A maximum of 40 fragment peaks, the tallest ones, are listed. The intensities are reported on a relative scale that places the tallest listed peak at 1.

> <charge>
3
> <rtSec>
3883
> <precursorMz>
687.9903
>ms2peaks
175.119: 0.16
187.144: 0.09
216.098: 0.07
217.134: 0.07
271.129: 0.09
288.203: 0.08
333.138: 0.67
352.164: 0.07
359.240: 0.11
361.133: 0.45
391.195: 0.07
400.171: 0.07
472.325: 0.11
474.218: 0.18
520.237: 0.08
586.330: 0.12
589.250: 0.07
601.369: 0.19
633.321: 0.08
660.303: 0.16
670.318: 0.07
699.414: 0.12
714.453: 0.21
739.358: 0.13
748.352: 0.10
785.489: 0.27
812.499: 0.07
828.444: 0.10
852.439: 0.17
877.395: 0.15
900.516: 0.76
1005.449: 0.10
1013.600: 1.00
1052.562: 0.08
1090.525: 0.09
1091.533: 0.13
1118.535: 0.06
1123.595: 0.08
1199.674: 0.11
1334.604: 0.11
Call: [Formyl]-ELESQISELQEDLESER - 85%
PTMs: formylation on the N-terminus
Theoretical neutral mass: 2060.9386 Da
Intensity explained: 16%
Bonds covered: 11 of 16
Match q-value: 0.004
Species: Homo sapiens
Precursor neutral mass: 2060.949 Da
Ions assigned:
ion	m/z
y1	175.119
b2	271.129
y3	391.195
b3	400.171
y4	520.237
y5	633.321
y6	748.352
y7	877.395
y8	1005.449
y9	1118.535
y11	1334.604

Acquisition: Organism of origin: Homo sapiens. The sample: strain: HEK-293T; material: cells; genotype: Flag empty vector; treatment: anti-Flag immunoprecipitation; time: 48 h after transfection; extract: Flag M2-agarose pull-down, SDS-PAGE. Digested with trypsin. Fragmentation: HCD; instrument: Orbitrap Fusion Lumos.